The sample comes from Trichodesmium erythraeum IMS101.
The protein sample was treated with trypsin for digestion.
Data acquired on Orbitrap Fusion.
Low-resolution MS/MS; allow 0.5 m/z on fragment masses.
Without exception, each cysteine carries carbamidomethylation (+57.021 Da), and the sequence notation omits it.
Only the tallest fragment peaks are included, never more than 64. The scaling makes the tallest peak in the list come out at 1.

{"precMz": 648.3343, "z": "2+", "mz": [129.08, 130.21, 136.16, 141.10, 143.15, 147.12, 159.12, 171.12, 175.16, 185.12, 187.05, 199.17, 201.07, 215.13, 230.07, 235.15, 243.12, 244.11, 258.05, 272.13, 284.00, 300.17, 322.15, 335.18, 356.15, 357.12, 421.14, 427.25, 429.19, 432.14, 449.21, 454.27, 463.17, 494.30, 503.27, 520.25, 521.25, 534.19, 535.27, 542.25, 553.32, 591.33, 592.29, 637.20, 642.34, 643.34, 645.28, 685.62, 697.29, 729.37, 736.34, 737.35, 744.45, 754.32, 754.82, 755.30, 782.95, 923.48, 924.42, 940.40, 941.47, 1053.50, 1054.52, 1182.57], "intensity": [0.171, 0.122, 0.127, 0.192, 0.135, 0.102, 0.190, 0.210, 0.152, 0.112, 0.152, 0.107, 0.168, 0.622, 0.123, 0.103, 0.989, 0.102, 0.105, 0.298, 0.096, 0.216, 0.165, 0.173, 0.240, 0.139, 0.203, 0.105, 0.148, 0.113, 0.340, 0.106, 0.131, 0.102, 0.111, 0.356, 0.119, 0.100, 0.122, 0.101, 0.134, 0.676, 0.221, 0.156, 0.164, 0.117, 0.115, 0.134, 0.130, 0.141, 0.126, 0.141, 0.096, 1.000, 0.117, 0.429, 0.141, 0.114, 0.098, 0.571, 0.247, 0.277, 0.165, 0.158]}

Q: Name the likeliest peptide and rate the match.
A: IEIWYAANSTK
Assignment confidence: firm

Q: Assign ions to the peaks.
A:
ion	m/z
y1-H2O+	129.08
imm. Y	136.16
y1+	147.12
imm. W	159.12
a2+	215.13
b2+	243.12
y3+	335.18
b3+	356.15
y4+	449.21
y5+	520.25
y5+ isotope	521.25
b4+	542.25
y6+	591.33
y6+ isotope	592.29
y7-H2O+	736.34
y7-NH3+	737.35
y7+	754.32
y8+	940.40
y8+ isotope	941.47
y9+	1053.50
y9+ isotope	1054.52
y10+	1182.57

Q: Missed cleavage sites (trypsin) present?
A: There are none.

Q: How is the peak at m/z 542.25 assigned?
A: The ion observed at m/z 542.25 is b4+. It represents the first 4 residues (IEIW), charge 1+.